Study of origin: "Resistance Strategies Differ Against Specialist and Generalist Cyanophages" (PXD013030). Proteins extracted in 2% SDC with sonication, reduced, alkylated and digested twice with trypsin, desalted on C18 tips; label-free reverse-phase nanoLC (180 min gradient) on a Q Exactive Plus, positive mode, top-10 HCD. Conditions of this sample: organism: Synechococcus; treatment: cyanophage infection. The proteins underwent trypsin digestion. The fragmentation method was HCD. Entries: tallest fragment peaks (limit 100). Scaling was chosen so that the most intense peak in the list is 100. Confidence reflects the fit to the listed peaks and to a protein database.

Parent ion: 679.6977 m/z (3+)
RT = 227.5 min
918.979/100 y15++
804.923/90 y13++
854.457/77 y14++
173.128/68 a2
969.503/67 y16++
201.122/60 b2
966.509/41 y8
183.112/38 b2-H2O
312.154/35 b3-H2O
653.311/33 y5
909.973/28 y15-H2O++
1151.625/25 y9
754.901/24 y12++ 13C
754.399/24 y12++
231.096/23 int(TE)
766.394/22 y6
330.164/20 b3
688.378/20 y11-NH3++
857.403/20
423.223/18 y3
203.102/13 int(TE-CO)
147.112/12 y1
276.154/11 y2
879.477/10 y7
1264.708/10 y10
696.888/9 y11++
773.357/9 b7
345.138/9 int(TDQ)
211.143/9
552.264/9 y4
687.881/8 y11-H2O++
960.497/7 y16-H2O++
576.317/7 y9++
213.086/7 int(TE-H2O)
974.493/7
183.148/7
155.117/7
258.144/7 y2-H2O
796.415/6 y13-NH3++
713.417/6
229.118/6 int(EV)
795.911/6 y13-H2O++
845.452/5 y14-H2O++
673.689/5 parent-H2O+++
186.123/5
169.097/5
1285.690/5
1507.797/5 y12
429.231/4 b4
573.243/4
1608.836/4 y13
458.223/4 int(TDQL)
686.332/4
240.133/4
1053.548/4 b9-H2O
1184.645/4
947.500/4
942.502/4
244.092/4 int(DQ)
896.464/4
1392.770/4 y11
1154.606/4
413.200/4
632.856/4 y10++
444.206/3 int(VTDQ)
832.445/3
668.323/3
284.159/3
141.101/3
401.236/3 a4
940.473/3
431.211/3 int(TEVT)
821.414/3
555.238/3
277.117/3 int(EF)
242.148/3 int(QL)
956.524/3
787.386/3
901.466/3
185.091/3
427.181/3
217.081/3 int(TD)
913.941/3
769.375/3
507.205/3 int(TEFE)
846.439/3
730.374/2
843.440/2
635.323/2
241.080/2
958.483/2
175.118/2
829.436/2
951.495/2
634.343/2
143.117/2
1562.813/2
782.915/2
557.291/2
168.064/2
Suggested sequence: VTEVTDQLK[+57.0215]SLITEFEK (very likely)
Modifications: carbamidomethylation on K9; Monoisotopic mass: 2036.0678 Da; Precursor error: +1.7 ppm; Order not fixed by the main ion series: none